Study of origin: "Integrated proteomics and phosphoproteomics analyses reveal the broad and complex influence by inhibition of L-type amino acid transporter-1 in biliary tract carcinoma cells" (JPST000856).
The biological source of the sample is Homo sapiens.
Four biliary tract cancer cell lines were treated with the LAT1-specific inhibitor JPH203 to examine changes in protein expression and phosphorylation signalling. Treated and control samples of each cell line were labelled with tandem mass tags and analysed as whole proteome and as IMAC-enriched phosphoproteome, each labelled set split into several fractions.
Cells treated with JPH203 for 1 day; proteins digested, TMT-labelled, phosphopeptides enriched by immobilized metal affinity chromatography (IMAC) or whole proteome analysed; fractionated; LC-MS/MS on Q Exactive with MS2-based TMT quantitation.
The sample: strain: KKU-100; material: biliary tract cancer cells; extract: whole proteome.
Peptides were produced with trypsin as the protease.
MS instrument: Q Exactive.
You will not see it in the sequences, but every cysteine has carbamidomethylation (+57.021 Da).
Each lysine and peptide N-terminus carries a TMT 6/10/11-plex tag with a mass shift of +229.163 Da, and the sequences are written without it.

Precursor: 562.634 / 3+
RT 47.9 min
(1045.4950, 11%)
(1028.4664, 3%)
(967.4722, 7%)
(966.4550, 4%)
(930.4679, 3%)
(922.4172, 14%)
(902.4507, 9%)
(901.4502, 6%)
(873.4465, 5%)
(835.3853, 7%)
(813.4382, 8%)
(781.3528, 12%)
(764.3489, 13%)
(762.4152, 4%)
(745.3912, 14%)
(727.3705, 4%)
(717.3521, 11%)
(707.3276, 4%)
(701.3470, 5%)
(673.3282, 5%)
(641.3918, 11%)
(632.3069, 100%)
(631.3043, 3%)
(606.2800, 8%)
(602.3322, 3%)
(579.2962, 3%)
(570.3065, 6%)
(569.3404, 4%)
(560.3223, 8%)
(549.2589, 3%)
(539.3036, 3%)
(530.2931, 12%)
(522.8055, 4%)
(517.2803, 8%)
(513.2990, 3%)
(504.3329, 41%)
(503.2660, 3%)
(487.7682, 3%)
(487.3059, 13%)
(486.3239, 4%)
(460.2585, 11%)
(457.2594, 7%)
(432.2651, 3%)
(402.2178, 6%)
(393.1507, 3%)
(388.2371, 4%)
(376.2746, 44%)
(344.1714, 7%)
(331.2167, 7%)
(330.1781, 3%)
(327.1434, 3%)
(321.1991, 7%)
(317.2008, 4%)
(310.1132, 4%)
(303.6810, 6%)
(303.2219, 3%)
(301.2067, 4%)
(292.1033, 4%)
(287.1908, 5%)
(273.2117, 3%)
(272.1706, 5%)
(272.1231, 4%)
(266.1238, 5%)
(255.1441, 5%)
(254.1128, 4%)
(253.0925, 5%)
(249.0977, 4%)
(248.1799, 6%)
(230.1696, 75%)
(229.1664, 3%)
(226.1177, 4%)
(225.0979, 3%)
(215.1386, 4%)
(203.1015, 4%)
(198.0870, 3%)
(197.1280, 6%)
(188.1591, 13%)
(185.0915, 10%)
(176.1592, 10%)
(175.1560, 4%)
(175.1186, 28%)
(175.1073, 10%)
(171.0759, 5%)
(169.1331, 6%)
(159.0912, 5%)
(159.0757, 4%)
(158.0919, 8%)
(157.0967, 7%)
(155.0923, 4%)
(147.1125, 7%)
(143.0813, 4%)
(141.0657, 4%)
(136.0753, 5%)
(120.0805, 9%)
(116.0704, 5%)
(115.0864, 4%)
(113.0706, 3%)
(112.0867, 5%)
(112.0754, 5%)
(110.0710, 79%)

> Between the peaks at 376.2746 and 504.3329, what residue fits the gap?
The gap equals 128.0583 and corresponds to glutamine (Q), which has a residue mass of 128.0586.

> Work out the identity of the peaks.
376.27 = y1, 504.33 = y2, 641.39 = y3, 321.20 = y3++, 813.44 = y5, 331.22 = b1, 460.26 = b2, 517.28 = b3, 632.31 = b4, 745.39 = b5, 873.45 = b6, 930.47 = b7, 1045.50 = b8, 486.32 = y2-H2O, 487.31 = y2-NH3, 1028.47 = b8-NH3, 303.22 = a1, 432.27 = a2, 225.10 = internal DH-CO, 253.09 = internal DH, 266.12 = internal HQ, 310.11 = internal GDH, 110.07 = H immonium, 230.17 = tag ion

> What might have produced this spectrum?
- TEGDLQGDHQK | 0.99

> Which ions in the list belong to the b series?
b1, b2, b3, b4, b5, b6, b7 and b8.

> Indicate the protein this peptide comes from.
Complex I intermediate-associated protein 30, mitochondrial (NDUFAF1, Q9Y375), residues 55 to 65.

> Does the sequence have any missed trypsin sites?
No site was missed.